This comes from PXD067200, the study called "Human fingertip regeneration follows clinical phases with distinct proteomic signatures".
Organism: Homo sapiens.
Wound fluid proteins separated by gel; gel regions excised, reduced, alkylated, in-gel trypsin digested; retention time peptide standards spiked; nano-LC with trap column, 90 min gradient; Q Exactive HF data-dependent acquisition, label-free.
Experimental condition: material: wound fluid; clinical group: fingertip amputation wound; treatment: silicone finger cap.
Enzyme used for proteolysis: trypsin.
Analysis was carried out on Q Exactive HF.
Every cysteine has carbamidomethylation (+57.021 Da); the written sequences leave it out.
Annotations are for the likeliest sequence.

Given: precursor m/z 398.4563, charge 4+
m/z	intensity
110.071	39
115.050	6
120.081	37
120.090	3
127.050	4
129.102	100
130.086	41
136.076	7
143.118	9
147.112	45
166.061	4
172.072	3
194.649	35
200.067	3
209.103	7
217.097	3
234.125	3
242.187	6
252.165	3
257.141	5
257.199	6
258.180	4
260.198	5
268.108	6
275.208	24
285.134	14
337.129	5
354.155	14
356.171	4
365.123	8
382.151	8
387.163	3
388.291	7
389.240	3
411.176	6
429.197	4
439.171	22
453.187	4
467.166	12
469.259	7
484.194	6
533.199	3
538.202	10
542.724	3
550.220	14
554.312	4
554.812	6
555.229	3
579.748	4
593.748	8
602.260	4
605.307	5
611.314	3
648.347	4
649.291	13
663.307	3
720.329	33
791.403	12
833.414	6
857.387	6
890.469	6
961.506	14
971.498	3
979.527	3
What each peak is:
110.071	imm H
120.081	imm F
129.102	y(1)-H2O
130.086	y(1)-NH3
136.076	imm Y
147.112	y(1)
172.072	a(2)
194.649	y(3)++
200.067	b(2)
209.103	HA internal
242.187	LK internal
252.165	y(4)++
257.141	FH-CO internal
257.199	y(2)-H2O
258.180	y(2)-NH3
275.208	y(2)
285.134	FH internal
356.171	FHA internal
387.163	RDD internal
388.291	y(3)
467.166	b(4)-NH3
469.259	y(7)++
484.194	b(4)
538.202	b(5)-NH3
554.312	y(9)++
555.229	b(5)
593.748	b(10)-NH3++
602.260	b(10)++
Assignment: [+27.9949]-GNFHAVYRDDLKK (prob. 85%)
PTMs: formylation on the N-terminus
Chemical formula: C71H107N21O21
Monoisotopic mass: 1589.7950 Da
Precursor mass error: +0.7 ppm
Matched intensity: 64%
Protein: Protein S100-A8 (S100A8, P05109)
Measured neutral mass: 1589.796 Da
Residues the ladder does not order: G1-N2, F3-H4, Y7-D9